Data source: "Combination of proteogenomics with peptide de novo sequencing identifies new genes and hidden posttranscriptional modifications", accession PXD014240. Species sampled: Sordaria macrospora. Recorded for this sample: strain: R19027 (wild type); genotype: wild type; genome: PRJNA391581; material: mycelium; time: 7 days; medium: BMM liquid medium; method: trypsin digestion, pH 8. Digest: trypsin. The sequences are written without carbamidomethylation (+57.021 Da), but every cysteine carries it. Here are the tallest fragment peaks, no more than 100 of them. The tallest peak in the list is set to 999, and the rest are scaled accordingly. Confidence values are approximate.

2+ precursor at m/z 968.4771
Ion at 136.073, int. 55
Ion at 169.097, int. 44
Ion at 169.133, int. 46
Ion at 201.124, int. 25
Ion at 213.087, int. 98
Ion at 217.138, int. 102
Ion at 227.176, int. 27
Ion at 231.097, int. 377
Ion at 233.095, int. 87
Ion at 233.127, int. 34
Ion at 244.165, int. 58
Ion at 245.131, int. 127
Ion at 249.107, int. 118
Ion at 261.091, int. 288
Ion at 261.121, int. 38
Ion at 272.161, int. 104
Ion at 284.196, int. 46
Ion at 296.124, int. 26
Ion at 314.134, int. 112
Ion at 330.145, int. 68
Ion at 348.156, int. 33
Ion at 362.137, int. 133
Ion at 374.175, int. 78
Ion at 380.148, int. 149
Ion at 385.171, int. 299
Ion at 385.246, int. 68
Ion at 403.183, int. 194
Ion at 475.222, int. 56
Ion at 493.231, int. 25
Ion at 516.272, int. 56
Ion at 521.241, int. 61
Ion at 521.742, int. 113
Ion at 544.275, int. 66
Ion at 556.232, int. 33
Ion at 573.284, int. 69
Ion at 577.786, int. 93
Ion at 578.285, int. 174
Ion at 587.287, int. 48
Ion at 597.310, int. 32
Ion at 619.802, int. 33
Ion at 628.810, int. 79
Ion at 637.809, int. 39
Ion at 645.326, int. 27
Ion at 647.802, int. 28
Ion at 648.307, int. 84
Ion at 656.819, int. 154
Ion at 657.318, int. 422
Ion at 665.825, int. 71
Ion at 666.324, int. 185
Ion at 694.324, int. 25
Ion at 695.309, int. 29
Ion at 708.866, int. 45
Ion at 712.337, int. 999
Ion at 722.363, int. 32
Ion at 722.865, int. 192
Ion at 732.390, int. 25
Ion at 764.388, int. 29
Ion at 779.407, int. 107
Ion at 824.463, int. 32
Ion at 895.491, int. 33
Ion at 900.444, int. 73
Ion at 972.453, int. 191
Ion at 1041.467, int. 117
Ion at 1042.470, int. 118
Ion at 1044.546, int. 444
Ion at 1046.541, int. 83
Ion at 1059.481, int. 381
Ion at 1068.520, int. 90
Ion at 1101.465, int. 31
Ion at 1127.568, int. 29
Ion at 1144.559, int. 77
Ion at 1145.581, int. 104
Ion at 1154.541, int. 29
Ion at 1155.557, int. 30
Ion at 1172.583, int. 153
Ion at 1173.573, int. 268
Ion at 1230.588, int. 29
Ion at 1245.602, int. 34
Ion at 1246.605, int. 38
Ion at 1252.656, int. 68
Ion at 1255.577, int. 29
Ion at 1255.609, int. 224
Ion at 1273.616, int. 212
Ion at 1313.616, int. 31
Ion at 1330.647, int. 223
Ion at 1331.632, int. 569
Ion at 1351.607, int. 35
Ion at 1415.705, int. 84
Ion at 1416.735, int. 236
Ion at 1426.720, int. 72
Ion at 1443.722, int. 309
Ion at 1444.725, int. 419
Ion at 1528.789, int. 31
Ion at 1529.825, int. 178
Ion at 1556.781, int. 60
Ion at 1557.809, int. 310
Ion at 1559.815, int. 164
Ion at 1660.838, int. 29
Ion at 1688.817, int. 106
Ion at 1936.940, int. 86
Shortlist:
#1 RPASNADPYSITGIIMET - 0.99
Formula: C83H134N22O29S; Explained intensity: 60%; Backbone bonds with an ion: 11 of 17; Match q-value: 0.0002; Protein: Glutamine synthetase (SMACR_09041, A0A8S8ZJC2); Measured neutral mass: 1934.940 Da; Termini: one end was not made by the enzyme; Residues the ladder does not order: R1-A6, E17-T18
What each peak is:
y2: 249.107
y3: 380.148
y4: 493.231
y7: 764.388
y10: 1127.568
b6: 597.310
b7: 712.337
b9: 972.453
b10: 1059.481
b11: 1172.583
b12: 1273.616
b13: 1330.647
b13++: 665.825
b14: 1443.722
b14++: 722.363
b15: 1556.781
y2-H2O: 231.097
y3-H2O: 362.137
y4-H2O: 475.222
y6-H2O: 645.326
b7-H2O: 694.324
b7-NH3: 695.309
b10-H2O: 1041.467
b10-NH3: 1042.470
b10-H2O++: 521.241
b10-NH3++: 521.742
b11-H2O: 1154.541
b11-NH3: 1155.557
b11-H2O++: 577.786
b11-NH3++: 578.285
b12-H2O: 1255.609
b12-NH3++: 628.810
b13-NH3: 1313.616
b13-H2O++: 656.819
b13-NH3++: 657.318
b14-NH3: 1426.720
b17-NH3++: 900.444
internal PA: 169.097
internal SI: 201.124
internal DP: 213.087
internal IM-CO: 217.138
internal II: 227.176
internal ME-CO: 233.095
internal PY-CO: 233.127
internal IM: 245.131
internal ME: 261.091
internal PY: 261.121
internal ITG: 272.161
internal GII: 284.196
internal PYS-H2O: 330.145
internal PYS: 348.156
internal IME: 374.175
internal ITGI: 385.246
internal PASNAD: 556.232
immonium Y: 136.073
b14 isotope: 1444.725